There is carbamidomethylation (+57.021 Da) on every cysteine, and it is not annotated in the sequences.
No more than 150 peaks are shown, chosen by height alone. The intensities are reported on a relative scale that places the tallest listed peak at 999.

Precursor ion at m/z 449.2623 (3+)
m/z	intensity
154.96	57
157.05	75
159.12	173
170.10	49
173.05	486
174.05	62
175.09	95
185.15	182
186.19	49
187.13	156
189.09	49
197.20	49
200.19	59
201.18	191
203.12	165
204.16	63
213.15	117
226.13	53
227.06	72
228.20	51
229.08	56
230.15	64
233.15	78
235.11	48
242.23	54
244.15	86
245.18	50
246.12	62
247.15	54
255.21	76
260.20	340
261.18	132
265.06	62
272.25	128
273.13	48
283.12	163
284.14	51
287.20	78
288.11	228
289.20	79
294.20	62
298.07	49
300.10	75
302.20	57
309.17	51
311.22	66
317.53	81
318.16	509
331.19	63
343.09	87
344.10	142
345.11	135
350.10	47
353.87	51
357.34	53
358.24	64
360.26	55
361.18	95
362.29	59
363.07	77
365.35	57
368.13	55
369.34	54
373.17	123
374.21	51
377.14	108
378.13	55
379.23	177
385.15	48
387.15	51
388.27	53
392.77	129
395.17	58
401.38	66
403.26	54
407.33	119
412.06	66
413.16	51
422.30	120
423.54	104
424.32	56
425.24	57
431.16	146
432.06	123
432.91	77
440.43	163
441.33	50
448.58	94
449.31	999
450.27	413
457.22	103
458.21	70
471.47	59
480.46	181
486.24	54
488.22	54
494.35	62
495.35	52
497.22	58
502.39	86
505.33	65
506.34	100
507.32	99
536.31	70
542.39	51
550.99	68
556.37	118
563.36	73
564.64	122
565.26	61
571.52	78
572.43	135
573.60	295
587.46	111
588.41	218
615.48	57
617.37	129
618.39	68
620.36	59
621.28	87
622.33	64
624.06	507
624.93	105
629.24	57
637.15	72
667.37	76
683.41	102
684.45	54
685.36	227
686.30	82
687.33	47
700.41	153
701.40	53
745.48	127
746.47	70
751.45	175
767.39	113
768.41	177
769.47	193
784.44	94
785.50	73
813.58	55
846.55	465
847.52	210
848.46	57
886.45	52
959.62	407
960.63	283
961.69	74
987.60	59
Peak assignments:
y2 260.20
y4 502.39
y5 617.37
y5²⁺ 309.17
y6 745.48
y7 846.55
y7³⁺ 283.12
y8 959.62
y8²⁺ 480.46
y9²⁺ 573.60
y10²⁺ 624.06
b2 201.18
b3 387.15
a2 173.05
y3 or y6²⁺ 373.17
Imm-W 159.12
y5 13C 618.39
y6 13C 746.47
y7 13C 847.52
y8 13C 960.63
Best match: VTWLTKDELIK [99%]
Formula: C63H104N14O18
Calculated monoisotopic mass: 1344.7653 Da
Precursor mass error: -0.2 ppm
Intensity explained: 26%
Precursor neutral mass: 1344.765 Da

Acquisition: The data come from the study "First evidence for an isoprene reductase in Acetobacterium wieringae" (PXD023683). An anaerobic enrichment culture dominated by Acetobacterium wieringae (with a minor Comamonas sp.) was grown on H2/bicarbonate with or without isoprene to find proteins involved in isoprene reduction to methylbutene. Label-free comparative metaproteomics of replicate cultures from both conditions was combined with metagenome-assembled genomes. The sample: organism: enrichment culture (Acetobacterium wieringae and Comamonas sp.); material: cells; medium: H2/bicarbonate minimal medium; treatment: isoprene; time: 10 days. The peptides result from digestion with trypsin. The fragmentation method was HCD, and the measurements were made on Orbitrap Fusion Lumos. Fragment m/z values are accurate only to about 0.5.